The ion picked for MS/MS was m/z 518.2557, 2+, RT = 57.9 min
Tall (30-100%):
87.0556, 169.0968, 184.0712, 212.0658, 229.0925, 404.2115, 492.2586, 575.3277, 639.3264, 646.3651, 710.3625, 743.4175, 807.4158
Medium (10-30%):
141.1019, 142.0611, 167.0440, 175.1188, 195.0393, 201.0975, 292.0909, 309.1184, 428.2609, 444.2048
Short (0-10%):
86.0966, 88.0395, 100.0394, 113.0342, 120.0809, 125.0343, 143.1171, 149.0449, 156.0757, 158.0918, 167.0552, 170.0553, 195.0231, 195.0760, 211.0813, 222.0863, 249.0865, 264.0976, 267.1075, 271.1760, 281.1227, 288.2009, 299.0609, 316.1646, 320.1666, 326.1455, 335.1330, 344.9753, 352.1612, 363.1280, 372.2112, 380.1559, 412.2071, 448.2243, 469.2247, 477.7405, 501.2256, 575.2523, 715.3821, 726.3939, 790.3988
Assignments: 743.4175 [y7-CH4SO]; 639.3264 [y5]; 807.4158 [y7]; 575.3277 [y5-CH4SO]; 212.0658 [b2-NH3]; 404.2115 [y7 2+]; 710.3625 [y6]; 492.2586 [y4]; 646.3651 [y6-CH4SO]; 229.0925 [b2]; 169.0968 [internal-PA]; 87.0556 [a1]; 141.1019 [internal-PA-CO]; 309.1184 [b3-NH3]; 428.2609 [y4-CH4SO]; 201.0975 [a2]; 175.1188 [y1]; 372.2112 [y7-CH4SO 2+]; 326.1455 [b3]; 380.1559 [b4-NH3]; 288.2009 [y2]; 120.0809 [F immonium]; 86.0966 [L/I immonium]; 271.1760 [y2-NH3]; 316.1646 [internal-PAF]; 320.1666 [y5 2+]; 211.0813 [b2-H2O]; 158.0918 [y1-NH3]
Proposed sequence: NNPAFGM[Oxidation]LR
Certainty: near certain
Precursor error: +0.1 ppm
Explained intensity: 76%
Observed mass: 1034.497 Da

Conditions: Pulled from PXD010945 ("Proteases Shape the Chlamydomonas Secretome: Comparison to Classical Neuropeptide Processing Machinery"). The origin of the sample is Chlamydomonas reinhardtii. Experimental condition: material: soluble secretome of mating gametes; extract: SDS-PAGE gel slice, tryptic digest. Proteolysis: trypsin. Mass spectrometer: Orbitrap Fusion.